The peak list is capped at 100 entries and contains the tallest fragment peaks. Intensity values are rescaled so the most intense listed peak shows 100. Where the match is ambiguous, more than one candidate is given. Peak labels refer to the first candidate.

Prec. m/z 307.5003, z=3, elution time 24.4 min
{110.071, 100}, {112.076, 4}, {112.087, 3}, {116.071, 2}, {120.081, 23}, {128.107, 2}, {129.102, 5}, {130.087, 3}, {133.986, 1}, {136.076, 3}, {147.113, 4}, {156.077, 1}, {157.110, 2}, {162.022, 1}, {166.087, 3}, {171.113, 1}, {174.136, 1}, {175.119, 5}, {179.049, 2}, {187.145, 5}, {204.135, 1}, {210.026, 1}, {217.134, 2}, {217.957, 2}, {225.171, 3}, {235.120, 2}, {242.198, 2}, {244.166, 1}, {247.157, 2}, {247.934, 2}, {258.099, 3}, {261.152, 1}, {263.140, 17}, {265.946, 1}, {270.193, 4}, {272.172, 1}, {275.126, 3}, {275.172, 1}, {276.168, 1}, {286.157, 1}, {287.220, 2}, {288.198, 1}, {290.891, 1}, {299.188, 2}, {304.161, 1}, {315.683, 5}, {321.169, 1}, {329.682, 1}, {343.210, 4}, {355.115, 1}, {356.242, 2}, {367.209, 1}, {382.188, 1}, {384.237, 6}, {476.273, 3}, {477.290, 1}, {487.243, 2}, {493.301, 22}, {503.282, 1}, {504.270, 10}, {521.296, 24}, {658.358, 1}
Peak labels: 166.087 is y(1)+ +F, 263.140 is y(2)+ +P, 270.193 is b(2)+ +RL, 384.237 is b(3)+ +N, 521.296 is b(4)+ +H, 261.152 is b(4)++, 658.358 is b(5)+ +H, 329.682 is b(5)++, 382.188 is y(3)-H2O+, 367.209 is b(3)-NH3+, 503.282 is b(4)-H2O+, 504.270 is b(4)-NH3+, 321.169 is b(5)-NH3++, 242.198 is a(2)+, 356.242 is a(3)+, 493.301 is a(4)+, 235.120 is internal HP, 275.126 is internal HH, 110.071 is imm. H, 112.087 is imm. R-NH3, 120.081 is imm. F
Top hit: RLNHHPF
Chance of being right: 0.95
Formula: C42H61N15O9
Calculated mass: 919.4777 Da
Precursor error: +1.5 ppm
Intensity explained: 72%
Bond coverage: 5 of 6
Precursor neutral mass: 919.479 Da
Termini: one end was not made by the enzyme
Residues whose order the peaks leave open: R1-L2

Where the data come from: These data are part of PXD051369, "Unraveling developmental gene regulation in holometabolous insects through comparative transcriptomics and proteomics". The sample derives from Bombyx mori. Sample conditions: material: whole animal; time: pupa, day 3 post-pupation; stage: pupa. Protease used: trypsin. Fragment spectra were generated by HCD and measured on Orbitrap Exploris 480.